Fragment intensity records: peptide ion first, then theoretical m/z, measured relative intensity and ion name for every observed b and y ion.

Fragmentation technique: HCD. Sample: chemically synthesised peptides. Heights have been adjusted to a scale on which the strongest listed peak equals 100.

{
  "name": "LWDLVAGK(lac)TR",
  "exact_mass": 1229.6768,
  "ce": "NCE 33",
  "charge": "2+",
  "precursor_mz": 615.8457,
  "x": [175.119, 276.167, 300.171, 415.198, 476.283, 528.282, 533.304, 604.341, 627.350, 698.387, 703.410, 816.494, 931.521, 1117.600],
  "height": [13, 4, 22, 64, 4, 5, 39, 94, 2, 1, 63, 34, 100, 3],
  "label": ["y1", "y2", "b2", "b3", "y3", "b4", "y4", "y5", "b5", "b6", "y6", "y7", "y8", "y9"]
}

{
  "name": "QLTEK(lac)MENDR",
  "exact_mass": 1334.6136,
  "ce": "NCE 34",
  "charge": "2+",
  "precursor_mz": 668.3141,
  "x": [175.119, 242.150, 290.146, 343.198, 404.189, 432.698, 472.240, 533.231, 664.272, 864.388, 993.431, 1094.478, 1207.562],
  "height": [45, 13, 7, 4, 20, 6, 2, 35, 71, 61, 36, 100, 9],
  "label": ["y1", "b2", "y2", "b3", "y3", "y6 2+", "b4", "y4", "y5", "y6", "y7", "y8", "y9"]
}

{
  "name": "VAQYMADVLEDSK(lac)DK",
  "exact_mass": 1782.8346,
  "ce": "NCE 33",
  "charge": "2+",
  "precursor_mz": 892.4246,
  "x": [147.113, 171.113, 262.140, 299.171, 462.256, 549.288, 664.312, 664.315, 906.441, 1120.534, 1120.537, 1191.574],
  "height": [100, 21, 12, 35, 10, 14, 12, 12, 21, 15, 15, 14],
  "label": ["y1", "b2", "y2", "b3", "y3", "y4", "b6", "y5", "y7", "b10", "y9", "y10"]
}

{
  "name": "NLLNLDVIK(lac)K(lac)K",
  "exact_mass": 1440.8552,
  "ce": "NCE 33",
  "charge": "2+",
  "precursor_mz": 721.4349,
  "x": [147.113, 228.134, 341.218, 347.229, 455.261, 547.345, 568.345, 660.429, 759.497, 874.524, 987.608, 1101.651, 1214.735],
  "height": [27, 100, 42, 38, 11, 56, 6, 30, 27, 51, 37, 62, 45],
  "label": ["y1", "b2", "b3", "y2", "b4", "y3", "b5", "y4", "y5", "y6", "y7", "y8", "y9"]
}

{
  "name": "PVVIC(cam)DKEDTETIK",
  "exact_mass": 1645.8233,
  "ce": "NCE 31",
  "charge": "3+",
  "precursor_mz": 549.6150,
  "x": [147.113, 197.128, 260.197, 296.197, 361.245, 409.281, 471.242, 482.253, 490.287, 591.335, 619.782, 643.800, 676.324, 684.339, 694.324, 706.362, 725.858, 775.393, 835.404, 963.499, 1078.526, 1238.557, 1387.641],
  "height": [88, 68, 16, 23, 12, 9, 6, 15, 3, 22, 8, 10, 100, 54, 2, 31, 63, 71, 3, 2, 17, 21, 1],
  "label": ["y1", "b2", "y2", "b3", "y3", "b4", "b8 2+", "y8 2+", "y4", "y5", "y10 2+", "b11 2+", "y11 2+", "b6", "b12 2+", "y6", "y12 2+", "y13 2+", "y7", "y8", "y9", "y10", "b12"]
}

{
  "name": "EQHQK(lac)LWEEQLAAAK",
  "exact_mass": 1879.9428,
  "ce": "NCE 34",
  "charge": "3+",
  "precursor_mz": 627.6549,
  "x": [147.113, 218.150, 258.108, 289.187, 301.187, 360.224, 362.175, 395.167, 418.717, 473.308, 511.756, 523.226, 576.278, 601.367, 723.342, 730.409, 836.426, 859.452, 1022.505, 1045.531, 1151.548, 1158.615, 1280.591, 1408.649],
  "height": [46, 37, 19, 52, 2, 67, 20, 22, 7, 45, 8, 30, 5, 35, 100, 78, 82, 100, 19, 57, 10, 7, 4, 2],
  "label": ["y1", "y2", "b2", "y3", "y6 2+", "y4", "b5 2+", "b3", "b6 2+", "y5", "b7 2+", "b4", "b8 2+", "y6", "b5", "y7", "b6", "y8", "b7", "y9", "b8", "y10", "b9", "b10"]
}

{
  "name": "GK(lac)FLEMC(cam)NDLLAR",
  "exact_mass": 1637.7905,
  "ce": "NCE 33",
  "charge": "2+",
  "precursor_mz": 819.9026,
  "x": [175.119, 246.156, 258.145, 359.240, 405.213, 472.324, 518.297, 587.351, 647.340, 701.394],
  "height": [19, 14, 100, 12, 59, 27, 4, 6, 3, 14],
  "label": ["y1", "y2", "b2", "y3", "b3", "y4", "b4", "y5", "b5", "y6"]
}

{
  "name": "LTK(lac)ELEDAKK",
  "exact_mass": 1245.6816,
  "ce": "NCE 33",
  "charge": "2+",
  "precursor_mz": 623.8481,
  "x": [147.113, 215.139, 275.208, 346.245, 415.255, 461.272, 516.782, 544.298, 550.795, 567.306, 590.314, 657.382, 703.398, 832.441, 901.451, 1032.557, 1133.605],
  "height": [37, 27, 18, 29, 9, 25, 57, 16, 2, 51, 29, 3, 59, 92, 3, 100, 30],
  "label": ["y1", "b2", "y2", "y3", "b3", "y4", "y8 2+", "b4", "b9 2+", "y9 2+", "y5", "b5", "y6", "y7", "b7", "y8", "y9"]
}

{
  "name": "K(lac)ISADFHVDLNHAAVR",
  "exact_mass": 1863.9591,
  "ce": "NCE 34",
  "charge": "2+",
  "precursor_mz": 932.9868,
  "x": [175.119, 314.207, 345.224, 416.262, 553.320, 566.305, 639.839, 667.363, 776.387, 780.448, 871.431, 895.474, 994.543, 1085.526, 1131.602, 1278.670, 1393.697, 1464.734, 1551.766],
  "height": [63, 42, 16, 17, 14, 12, 31, 17, 44, 66, 46, 100, 80, 11, 66, 38, 24, 20, 46],
  "label": ["y1", "b2", "y3", "y4", "y5", "y10 2+", "y11 2+", "y6", "y14 2+", "y7", "b7", "y8", "y9", "b9", "y10", "y11", "y12", "y13", "y14"]
}